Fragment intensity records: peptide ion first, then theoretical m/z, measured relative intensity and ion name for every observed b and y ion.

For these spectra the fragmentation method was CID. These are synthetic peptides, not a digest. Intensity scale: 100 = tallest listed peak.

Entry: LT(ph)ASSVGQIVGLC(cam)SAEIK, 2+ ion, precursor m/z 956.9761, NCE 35
295.105	1	b2
366.142	3	b3
389.239	2	y3
453.174	4	b4
460.277	8	y4
488.760	3	y9++
540.207	1	b5
545.302	5	y10++
547.309	11	y5
609.332	3	y11++
637.842	3	y12++
639.275	4	b6
687.376	3	y13++
696.296	3	b7
707.339	35	y6
730.893	5	y14++
774.409	3	y15++
809.927	9	y16++
820.423	14	y7
824.355	10	b8
877.445	100	y8
900.434	18	y17++
937.439	10	b9
976.513	58	y9
1036.507	9	b10
1089.597	26	y10
1206.613	5	b12
1217.656	9	y11
1274.677	60	y12
1366.644	3	b13
1373.746	9	y13
1453.676	2	b14
1460.778	11	y14
1524.713	1	b15
1547.810	4	y15
1618.847	1	y16
1653.755	2	b16
1766.839	2	b17

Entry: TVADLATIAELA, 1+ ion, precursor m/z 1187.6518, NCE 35
571.309	2	b6
672.356	2	b7
785.440	37	b8
856.477	16	b9
985.520	73	b10
1098.604	100	b11

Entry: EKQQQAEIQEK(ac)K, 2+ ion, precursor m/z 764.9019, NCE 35
258.145	4	b2
317.218	36	y2
386.203	14	b3
421.704	3	b7++
446.261	20	y3
478.246	4	b8++
514.262	4	b4
572.304	1	y9++
574.320	48	y4
606.796	14	b10++
636.333	11	y10++
642.321	7	b5
687.404	64	y5
691.849	9	b11++
700.381	32	y11++
713.358	12	b6
816.446	58	y6
842.400	13	b7
887.483	100	y7
955.484	20	b8
1015.542	48	y8
1083.543	15	b9
1143.600	51	y9
1212.585	28	b10
1271.659	36	y10
1382.691	13	b11

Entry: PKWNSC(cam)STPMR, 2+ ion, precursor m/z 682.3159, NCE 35
226.155	13	b2
403.212	21	y3
412.234	15	b3
419.681	13	y7++
481.213	3	b8++
504.260	8	y4
526.277	5	b4
529.740	2	b9++
569.742	6	y9++
591.292	12	y5
595.260	6	b10++
613.309	6	b5
633.790	42	y10++
751.323	11	y6
773.340	4	b6
838.355	22	y7
860.372	5	b7
952.398	35	y8
961.420	13	b8
1138.477	100	y9
1189.513	11	b10
1266.572	2	y10

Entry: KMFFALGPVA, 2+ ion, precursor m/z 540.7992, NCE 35
189.123	1	y2
260.143	2	b2
286.176	8	y3
343.198	50	y4
398.215	2	b7++
407.211	11	b3
446.741	15	b8++
456.282	20	y5
496.275	52	b9++
527.319	14	y6
554.280	19	b4
625.317	28	b5
674.387	11	y7
738.401	100	b6
795.422	20	b7
821.456	7	y8
892.475	4	b8
991.543	8	b9

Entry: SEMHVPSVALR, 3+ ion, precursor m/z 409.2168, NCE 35
175.119	1	y1
180.124	3	y3++
217.082	20	b2
229.658	5	y4++
288.203	11	y2
292.628	7	b5++
321.700	55	y6++
341.155	6	b6++
359.240	51	y3
371.235	3	y7++
384.671	13	b7++
434.205	12	b8++
439.764	3	y8++
458.309	12	y4
469.724	5	b9++
485.181	9	b4
505.284	100	y9++
545.341	8	y5
569.805	5	y10++
584.250	21	b5
642.393	13	y6
741.462	2	y7
768.334	7	b7
867.403	2	b8

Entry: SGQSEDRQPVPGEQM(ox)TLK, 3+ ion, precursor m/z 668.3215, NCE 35
444.694	1	b8++
460.231	39	y8++
493.220	6	b9++
542.755	100	b10++
558.292	3	y10++
591.281	1	b11++
636.339	1	y5
757.885	4	y13++
760.322	1	b7
822.403	4	y7
865.923	7	y15++
888.381	5	b8
919.455	82	y8
928.926	1	b17++
1084.502	13	b10

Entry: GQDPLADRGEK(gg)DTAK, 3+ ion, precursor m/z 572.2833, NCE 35
186.087	4	b2
301.114	6	b3
319.198	1	y3
509.767	2	y8++
511.251	3	b5
602.799	3	y10++
659.341	2	y11++
698.826	2	b12++
707.868	86	y12++
765.381	100	y13++

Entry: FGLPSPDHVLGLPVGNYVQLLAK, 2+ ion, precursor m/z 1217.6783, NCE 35
444.318	4	y4
502.266	2	b5
572.377	6	y5
601.351	1	y11++
617.335	2	b12++
671.445	3	y6
686.403	1	y13++
714.346	4	b7
715.396	2	b14++
743.906	2	b15++
834.508	5	y7
851.405	9	b8
861.009	4	y16++
882.459	4	b17++
918.523	3	y17++
931.994	3	b18++
948.551	3	y8
950.473	29	b9
967.049	14	y18++
996.023	9	b19++
1005.573	16	y9
1010.565	2	y19++
1052.565	14	b20++
1059.091	48	y20++
1063.557	31	b10
1104.641	3	y10
1109.107	6	b21++
1115.633	11	y21++
1120.579	14	b11
1144.144	2	y22++
1144.625	9	b22++
1201.694	100	y11
1233.663	63	b12
1314.778	11	y12
1330.715	1	b13
1371.799	36	y13
1429.784	14	b14
1484.884	37	y14
1486.805	9	b15
1583.952	11	y15
1600.848	3	b16
1721.011	13	y16
1763.911	3	b17
1836.038	1	y17
1862.980	8	b18
1933.091	4	y18
1991.039	3	b19

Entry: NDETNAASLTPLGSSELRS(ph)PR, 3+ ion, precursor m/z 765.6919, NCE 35
230.077	4	b2
272.172	12	y2
298.139	1	y4++
354.681	2	y5++
359.120	11	b3
419.203	1	y6++
439.170	3	y3
460.167	8	b4
462.719	2	y7++
506.235	3	y8++
534.745	4	y9++
574.210	7	b5
591.287	5	y10++
595.271	4	y4
639.814	27	y11++
645.247	20	b6
690.338	31	y12++
708.355	15	y5
716.285	48	b7
746.880	32	y13++
790.396	70	y14++
803.317	4	b8
825.914	100	y15++
837.398	3	y6
861.433	44	y16++
916.401	4	b9
918.454	60	y17++
924.430	3	y7
928.953	7	b18++
968.978	68	y18++
1011.462	4	y8
1012.452	4	b19++
1017.448	5	b10
1033.499	32	y19++
1060.978	2	b20++
1068.483	1	y9
1091.013	3	y20++
1278.620	2	y11